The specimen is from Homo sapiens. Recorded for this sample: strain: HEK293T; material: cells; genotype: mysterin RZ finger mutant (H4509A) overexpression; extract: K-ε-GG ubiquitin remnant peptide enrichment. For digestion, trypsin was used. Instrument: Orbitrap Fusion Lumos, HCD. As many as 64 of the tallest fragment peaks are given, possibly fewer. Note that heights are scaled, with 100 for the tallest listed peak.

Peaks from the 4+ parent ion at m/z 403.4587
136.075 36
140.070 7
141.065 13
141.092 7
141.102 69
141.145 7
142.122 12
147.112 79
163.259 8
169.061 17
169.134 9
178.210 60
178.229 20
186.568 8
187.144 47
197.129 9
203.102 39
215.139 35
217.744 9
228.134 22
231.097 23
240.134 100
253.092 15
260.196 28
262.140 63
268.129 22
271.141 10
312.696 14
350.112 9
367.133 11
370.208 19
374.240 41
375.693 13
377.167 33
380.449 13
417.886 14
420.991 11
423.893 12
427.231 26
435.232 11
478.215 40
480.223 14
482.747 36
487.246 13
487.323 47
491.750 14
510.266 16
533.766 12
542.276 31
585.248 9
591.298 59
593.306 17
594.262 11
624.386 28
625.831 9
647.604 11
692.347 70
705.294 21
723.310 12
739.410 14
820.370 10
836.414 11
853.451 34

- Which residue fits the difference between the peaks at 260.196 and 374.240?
  Subtraction gives 114.044, which matches the residue mass of asparagine (N) (114.043).

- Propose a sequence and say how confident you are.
  EGVK[+114.0429]TENDHINLK
Posterior probability: 98%
Next best: none

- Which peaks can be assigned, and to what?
  147.112 y(1)
260.196 y(2)
374.240 y(3)
487.323 y(4)
624.386 y(5)
312.696 y(5)++
739.410 y(6)
370.208 y(6)++
853.451 y(7)
427.231 y(7)++
491.750 y(8)++
542.276 y(9)++
482.747 y(8)-H2O++
533.766 y(9)-NH3++
169.061 b(2)-H2O
268.129 b(3)-H2O
510.266 b(4)-H2O
367.133 internal NDH
480.223 internal NDHI

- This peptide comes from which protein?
  Small ubiquitin-related modifier 3 (SUMO3, P55854), residues 8 to 20.